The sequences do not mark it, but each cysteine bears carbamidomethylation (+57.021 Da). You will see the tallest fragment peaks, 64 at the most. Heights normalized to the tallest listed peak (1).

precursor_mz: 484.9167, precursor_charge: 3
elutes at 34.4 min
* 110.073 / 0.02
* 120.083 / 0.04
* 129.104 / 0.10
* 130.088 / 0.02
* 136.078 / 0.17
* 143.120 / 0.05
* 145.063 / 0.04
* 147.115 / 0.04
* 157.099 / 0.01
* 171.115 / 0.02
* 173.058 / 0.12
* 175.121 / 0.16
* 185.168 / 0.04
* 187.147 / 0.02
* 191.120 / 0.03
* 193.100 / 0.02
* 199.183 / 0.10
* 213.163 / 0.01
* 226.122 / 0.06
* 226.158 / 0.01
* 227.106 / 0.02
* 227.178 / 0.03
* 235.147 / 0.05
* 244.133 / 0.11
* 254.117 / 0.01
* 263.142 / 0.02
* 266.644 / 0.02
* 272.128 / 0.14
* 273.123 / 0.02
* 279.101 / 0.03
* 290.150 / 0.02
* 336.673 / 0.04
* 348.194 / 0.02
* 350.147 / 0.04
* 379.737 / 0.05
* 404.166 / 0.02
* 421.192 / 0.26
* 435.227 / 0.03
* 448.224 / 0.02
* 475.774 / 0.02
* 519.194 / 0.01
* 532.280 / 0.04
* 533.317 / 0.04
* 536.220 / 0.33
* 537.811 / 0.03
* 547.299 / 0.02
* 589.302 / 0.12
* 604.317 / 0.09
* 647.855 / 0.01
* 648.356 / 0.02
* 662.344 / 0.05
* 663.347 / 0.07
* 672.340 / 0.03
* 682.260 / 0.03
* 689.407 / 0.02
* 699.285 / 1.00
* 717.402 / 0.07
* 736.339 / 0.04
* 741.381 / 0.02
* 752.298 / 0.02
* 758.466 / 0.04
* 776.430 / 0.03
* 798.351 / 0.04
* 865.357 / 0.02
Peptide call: KGDFVGIM[Oxidation]GPSGSGK
How sure: 85%
Mods: oxidation on M8
Formula: C62H101N17O21S
Monoisotopic mass: 1451.7079 Da
Precursor mass error: +14.0 ppm
Intensity explained: 17%
Observed mass: 1451.728 Da
Annotated peaks:
147.12,y1
348.19,y4
435.23,y5
532.28,y6
266.64,y6(2+)
589.30,y7
736.34,y8
448.22,b4
547.30,b5
604.32,b6
717.40,b7
129.10,y1-H2O
130.09,y1-NH3
672.34,y8-CH4SO
689.41,a7
120.08,immonium F

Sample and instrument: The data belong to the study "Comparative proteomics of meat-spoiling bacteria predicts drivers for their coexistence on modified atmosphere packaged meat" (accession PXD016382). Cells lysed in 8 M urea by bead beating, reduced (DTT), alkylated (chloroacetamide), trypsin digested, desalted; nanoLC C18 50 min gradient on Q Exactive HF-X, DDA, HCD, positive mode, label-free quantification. Proteolytic enzyme: trypsin. The peptide ions were fragmented by HCD; the mass spectrometer was Q Exactive HF-X.